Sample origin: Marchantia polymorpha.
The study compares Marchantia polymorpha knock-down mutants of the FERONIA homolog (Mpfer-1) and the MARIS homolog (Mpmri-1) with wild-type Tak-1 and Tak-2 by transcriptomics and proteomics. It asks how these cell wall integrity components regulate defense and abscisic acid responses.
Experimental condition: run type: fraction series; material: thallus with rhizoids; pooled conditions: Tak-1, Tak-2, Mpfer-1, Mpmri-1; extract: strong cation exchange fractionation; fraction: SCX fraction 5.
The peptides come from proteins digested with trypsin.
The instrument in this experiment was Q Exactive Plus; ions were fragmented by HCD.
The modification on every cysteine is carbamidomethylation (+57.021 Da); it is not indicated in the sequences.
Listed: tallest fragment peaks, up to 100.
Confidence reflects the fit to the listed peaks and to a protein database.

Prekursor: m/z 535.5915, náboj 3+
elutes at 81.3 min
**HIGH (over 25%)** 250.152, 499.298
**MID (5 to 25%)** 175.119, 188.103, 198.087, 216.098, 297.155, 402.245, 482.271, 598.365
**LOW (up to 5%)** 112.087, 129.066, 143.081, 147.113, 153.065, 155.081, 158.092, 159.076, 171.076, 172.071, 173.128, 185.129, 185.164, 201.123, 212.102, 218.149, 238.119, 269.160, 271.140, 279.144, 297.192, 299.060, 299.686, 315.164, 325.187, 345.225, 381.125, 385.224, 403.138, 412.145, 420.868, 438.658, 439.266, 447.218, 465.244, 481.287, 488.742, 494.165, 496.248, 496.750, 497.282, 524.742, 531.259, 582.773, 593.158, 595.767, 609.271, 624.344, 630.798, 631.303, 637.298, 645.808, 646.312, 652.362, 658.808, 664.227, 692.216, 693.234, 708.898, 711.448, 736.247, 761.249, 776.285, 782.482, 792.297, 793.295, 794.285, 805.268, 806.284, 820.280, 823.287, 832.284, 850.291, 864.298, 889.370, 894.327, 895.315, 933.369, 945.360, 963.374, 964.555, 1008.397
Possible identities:
#1 NTVPGDVSALVPGGIR + an iron(III) ion in place of three protons (+52.911 Da) (site open), strong
Protein: Serine hydroxymethyltransferase (AXG93_3384s1220, A0A176WEH5); Protein positions: 422-437; Species: Marchantia polymorpha
Ions assigned: 499.298 = y5; 250.152 = y5++; 402.245 = y4; 216.098 = b2; 198.087 = b2-H2O; 598.365 = y6; 175.119 = y1; 188.103 = a2; 482.271 = y5-NH3; 297.155 = b3-H2O; 711.448 = y7; 212.102 = int. PGG; 315.164 = b3; 345.225 = y3; 325.187 = int. PGGI; 894.327 = b9; 159.076 = int. SA; 155.081 = int. PG; 805.268 = b8-H2O; 299.686 = y6++; 736.247 = b7; 637.298 = y13-NH3++; 782.482 = y8; 385.224 = y4-NH3; 201.123 = int. TV; 185.129 = int. AL; 173.128 = int. TV-CO; 645.808 = y13++; 112.087 = imm(R-NH3); 158.092 = y1-NH3; 823.287 = b8